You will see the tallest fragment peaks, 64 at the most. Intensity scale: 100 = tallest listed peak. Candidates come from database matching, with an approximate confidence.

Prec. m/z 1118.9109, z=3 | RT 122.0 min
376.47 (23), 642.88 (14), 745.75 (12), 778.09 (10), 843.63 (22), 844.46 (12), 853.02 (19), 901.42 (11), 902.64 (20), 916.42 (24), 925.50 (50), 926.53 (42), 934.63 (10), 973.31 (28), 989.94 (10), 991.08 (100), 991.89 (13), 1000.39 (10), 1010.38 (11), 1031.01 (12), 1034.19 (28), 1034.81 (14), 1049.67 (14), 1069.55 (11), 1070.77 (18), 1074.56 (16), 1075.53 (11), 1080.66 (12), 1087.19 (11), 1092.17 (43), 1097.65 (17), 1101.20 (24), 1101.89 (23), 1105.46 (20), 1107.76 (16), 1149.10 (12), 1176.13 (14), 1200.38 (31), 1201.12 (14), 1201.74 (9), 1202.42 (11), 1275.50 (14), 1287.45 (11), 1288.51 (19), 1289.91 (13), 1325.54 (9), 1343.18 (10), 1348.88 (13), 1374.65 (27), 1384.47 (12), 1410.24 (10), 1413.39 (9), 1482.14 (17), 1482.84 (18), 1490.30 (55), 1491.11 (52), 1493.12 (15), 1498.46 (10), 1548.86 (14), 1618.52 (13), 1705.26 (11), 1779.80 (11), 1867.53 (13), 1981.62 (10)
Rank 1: [TMT6plex]-TNDAVDGATESAELTYISSSPDEIALVK[TMT6plex] (0.90)
Elemental formula: C139[13C]8H238N32[15N]2O54
Protein's organism: Homo sapiens
Observed mass: 3353.711 Da
Order taken from the database: T1-A8, E10-T15, S20-D22, E23-I24, L26-V27
Assignments:
y1 376.47
b15^2+ 853.02
y6 901.42
b16-H2O^2+ 925.50
b16^2+ 934.63
b8 973.31
b17^2+ 991.08
b18^2+ 1034.81
b9 1074.56
b9 13C 1075.53
y9 1200.38
y10 1287.45
b24^2+ 1348.88
y11 1374.65
b25^2+ 1384.47
b27^2+ 1490.30

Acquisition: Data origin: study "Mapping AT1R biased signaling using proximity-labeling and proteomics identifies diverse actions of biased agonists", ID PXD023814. Species of origin: Homo sapiens. Recorded for this sample: material: cells (streptavidin-enriched proximity-labeled proteins); genotype: doxycycline-inducible AT1R-APEX overexpression; extract: biotin-streptavidin enrichment; method: TMT multiplexed labeling, Orbitrap. Proteins were cut into peptides with trypsin. Fragmentation type: CID. Fragment masses are of low resolution, good to about 0.5 m/z.